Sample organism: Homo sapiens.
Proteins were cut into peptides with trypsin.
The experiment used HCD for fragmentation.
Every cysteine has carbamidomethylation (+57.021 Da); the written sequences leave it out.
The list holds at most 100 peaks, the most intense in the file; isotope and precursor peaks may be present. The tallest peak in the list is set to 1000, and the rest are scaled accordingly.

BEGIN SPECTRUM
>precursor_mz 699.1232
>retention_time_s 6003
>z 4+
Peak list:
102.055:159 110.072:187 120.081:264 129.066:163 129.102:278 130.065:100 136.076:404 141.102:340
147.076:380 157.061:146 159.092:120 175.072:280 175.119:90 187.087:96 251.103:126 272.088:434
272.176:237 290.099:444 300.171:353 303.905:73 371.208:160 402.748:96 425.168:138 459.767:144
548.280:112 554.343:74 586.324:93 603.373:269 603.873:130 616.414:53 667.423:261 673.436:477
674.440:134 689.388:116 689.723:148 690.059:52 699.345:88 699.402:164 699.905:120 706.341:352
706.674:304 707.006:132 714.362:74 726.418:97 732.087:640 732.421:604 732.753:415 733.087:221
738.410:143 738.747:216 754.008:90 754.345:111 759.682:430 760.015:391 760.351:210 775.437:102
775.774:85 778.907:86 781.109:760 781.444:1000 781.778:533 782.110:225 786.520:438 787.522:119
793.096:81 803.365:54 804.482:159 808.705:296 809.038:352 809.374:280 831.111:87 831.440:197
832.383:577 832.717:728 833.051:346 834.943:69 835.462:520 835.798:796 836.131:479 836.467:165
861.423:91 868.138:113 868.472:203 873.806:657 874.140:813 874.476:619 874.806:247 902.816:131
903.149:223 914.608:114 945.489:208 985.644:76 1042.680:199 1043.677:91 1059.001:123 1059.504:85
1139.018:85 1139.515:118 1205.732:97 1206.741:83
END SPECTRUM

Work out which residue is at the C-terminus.
K, lysine.

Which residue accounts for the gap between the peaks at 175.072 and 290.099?
The spacing of 115.027 matches aspartate (D), whose residue mass is 115.027.

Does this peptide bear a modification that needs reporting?
None.

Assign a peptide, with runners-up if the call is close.
#1 SSDYFGNGRVTEFKYGAKLGTVIRK [near certain, 99%]

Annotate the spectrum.
102.055: immonium E
120.081: immonium F
129.066: internal-GA
129.102: y1-H2O
136.076: immonium Y
147.076: a2
157.061: b2-H2O
175.072: b2
272.088: b3-H2O
290.099: b3
603.373: y11++
603.873: y11++ 13C
616.414: y5
667.423: y12++
673.436: y6
674.440: y6 13C
732.087: y20+++
732.421: y20+++ 13C
732.753: y20+++ 13C2
733.087: y20+++ 13C3
781.109: y21+++
781.444: y21+++ 13C
781.778: y21+++ 13C2
782.110: y21+++ 13C3
786.520: y7
787.522: y7 13C
835.462: y22+++
835.798: y22+++ 13C
836.131: y22+++ 13C2
836.467: y22+++ 13C3
873.806: y23+++
874.140: y23+++ 13C
874.476: y23+++ 13C2
874.806: y23+++ 13C3
902.816: y24+++
903.149: y24+++ 13C
914.608: y8
985.644: y9
1042.680: y10
1043.677: y10 13C
1205.732: y11
1206.741: y11 13C

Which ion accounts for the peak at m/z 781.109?
m/z 781.109 is assigned as y21+++, that is, the last 21 residues (FGNGRVTEFKYGAKLGTVIRK), charge 3+.